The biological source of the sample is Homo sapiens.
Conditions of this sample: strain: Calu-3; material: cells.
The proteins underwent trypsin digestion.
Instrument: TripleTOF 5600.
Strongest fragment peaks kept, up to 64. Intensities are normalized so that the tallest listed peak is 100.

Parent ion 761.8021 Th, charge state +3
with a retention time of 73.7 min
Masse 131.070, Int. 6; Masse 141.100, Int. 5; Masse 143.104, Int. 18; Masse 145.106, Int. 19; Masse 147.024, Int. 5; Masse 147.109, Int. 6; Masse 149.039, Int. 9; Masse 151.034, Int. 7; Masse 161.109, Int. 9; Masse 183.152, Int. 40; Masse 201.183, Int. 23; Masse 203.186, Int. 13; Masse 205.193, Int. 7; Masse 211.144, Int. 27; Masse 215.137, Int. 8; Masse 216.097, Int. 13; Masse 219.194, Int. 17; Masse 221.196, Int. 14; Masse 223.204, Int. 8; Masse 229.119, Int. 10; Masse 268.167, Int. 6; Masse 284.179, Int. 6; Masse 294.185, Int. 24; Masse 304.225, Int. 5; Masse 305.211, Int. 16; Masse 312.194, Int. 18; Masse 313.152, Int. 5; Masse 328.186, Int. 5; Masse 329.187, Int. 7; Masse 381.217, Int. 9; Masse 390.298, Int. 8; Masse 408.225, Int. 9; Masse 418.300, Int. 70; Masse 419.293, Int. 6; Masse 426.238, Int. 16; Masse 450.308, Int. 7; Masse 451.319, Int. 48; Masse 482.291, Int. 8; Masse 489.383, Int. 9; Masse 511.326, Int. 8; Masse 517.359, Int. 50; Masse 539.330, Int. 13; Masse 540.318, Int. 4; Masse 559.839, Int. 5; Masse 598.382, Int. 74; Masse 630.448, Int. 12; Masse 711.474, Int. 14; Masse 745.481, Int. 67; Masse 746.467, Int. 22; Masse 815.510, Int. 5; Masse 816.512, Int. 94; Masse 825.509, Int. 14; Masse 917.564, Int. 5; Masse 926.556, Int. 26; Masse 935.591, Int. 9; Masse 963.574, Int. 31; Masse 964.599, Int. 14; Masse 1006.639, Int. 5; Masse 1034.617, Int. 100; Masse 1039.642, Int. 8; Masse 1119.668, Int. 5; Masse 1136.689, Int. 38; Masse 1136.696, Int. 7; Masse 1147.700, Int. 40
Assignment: [+304.2054]-LVLDAFALPLTNLFK[+304.2054], probability 0.99
Elemental formula: C96[13C]14H179N23[15N]2O26 | Protein's organism: Homo sapiens | Precursor neutral mass: 2282.384 Da | Order not fixed by the main ion series: none
Annotation: {"1034.617": "b7", "816.512": "b5", "598.382": "y2", "418.300": "b1", "745.481": "b4", "517.359": "b2", "451.319": "y1", "1147.700": "b8", "963.574": "b6", "211.144": "int LP", "926.556": "y5", "312.194": "int PLT", "305.211": "cleaved tag", "711.474": "y3", "825.509": "y4", "216.097": "int TN", "630.448": "b3", "229.119": "int LD", "935.591": "a6", "215.137": "int LT", "1039.642": "y6", "390.298": "a1", "511.326": "y6-H2O(2+)", "1136.696": "y7", "1119.668": "y7-NH3", "328.186": "int VLD", "559.839": "y7-H2O(2+)"}